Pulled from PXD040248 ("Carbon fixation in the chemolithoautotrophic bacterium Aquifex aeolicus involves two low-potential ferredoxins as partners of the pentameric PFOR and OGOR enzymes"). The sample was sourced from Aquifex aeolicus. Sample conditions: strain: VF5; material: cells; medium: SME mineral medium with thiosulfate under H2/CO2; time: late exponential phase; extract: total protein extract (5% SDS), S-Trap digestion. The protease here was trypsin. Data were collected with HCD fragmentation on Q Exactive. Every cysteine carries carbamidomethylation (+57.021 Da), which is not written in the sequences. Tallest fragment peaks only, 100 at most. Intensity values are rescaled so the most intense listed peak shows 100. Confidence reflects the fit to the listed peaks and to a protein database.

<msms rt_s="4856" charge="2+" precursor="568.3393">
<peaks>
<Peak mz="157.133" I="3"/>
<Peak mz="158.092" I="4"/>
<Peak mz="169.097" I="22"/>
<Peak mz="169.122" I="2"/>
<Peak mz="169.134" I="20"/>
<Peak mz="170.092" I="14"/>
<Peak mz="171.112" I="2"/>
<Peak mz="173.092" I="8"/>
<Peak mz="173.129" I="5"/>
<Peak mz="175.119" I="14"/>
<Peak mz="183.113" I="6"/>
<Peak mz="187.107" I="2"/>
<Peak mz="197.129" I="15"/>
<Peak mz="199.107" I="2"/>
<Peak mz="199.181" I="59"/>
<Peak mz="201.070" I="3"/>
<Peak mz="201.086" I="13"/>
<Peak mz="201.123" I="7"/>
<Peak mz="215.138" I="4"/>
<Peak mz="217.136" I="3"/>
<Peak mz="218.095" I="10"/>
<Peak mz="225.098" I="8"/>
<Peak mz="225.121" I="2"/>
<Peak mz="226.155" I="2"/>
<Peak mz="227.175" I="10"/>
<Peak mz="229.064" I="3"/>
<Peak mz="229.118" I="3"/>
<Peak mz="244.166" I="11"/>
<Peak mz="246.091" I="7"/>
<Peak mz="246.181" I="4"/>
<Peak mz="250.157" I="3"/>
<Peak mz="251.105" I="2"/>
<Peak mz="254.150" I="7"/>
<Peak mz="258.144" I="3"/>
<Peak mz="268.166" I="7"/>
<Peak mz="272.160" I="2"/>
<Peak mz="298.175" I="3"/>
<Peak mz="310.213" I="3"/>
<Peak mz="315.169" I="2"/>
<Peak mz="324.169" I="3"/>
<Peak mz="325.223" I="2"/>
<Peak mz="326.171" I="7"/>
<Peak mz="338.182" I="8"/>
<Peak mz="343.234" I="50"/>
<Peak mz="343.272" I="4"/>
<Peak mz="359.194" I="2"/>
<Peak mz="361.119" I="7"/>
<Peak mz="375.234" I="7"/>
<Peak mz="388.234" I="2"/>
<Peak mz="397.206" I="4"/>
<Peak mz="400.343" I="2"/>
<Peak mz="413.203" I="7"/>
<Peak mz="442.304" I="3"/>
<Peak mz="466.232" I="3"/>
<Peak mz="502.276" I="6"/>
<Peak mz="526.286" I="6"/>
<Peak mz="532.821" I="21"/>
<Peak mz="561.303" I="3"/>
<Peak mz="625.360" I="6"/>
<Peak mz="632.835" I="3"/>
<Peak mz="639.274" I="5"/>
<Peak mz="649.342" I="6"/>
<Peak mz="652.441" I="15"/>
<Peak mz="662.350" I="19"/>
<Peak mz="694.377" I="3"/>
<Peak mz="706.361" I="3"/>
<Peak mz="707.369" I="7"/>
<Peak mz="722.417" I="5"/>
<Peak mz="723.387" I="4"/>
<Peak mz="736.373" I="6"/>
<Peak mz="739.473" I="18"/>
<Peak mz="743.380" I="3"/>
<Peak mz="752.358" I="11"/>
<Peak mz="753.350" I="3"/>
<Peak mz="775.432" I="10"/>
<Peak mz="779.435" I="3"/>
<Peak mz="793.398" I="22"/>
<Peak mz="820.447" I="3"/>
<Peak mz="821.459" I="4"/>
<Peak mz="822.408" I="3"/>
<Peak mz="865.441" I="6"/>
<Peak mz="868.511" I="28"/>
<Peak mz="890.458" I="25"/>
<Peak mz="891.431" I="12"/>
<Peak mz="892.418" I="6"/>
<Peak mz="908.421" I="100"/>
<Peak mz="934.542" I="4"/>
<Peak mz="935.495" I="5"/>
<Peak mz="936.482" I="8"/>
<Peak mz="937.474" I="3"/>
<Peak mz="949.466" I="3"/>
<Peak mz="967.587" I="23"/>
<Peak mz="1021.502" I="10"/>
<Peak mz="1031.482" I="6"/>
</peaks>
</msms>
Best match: APVESPLVPVK, confident, 99%
PTMs: none
Error: -0.7 ppm
Intensity explained: 28%
Backbone bonds with an ion: 8 of 10
Protein's organism: Aquifex aeolicus
Precursor neutral mass: 1134.664 Da
Residues whose order the peaks leave open: P6-L7, V10-K11
Assignments: 246.18 (y2+ +VK), 343.23 (y3+ +P), 442.30 (y4+ +V), 652.44 (y6+ +PL), 739.47 (y7+ +S), 868.51 (y8+ +E), 967.59 (y9+ +V), 532.82 (y10++ +P), 169.10 (b2+ +AP), 268.17 (b3+ +V), 397.21 (b4+ +E), 694.38 (b7+ +SPL), 325.22 (y3-H2O+), 250.16 (b3-H2O+), 466.23 (b5-H2O+), 775.43 (b8-H2O+), 298.18 (int. SPL), 310.21 (int. PLV), 326.17 (int. PVE), 413.20 (int. PVES)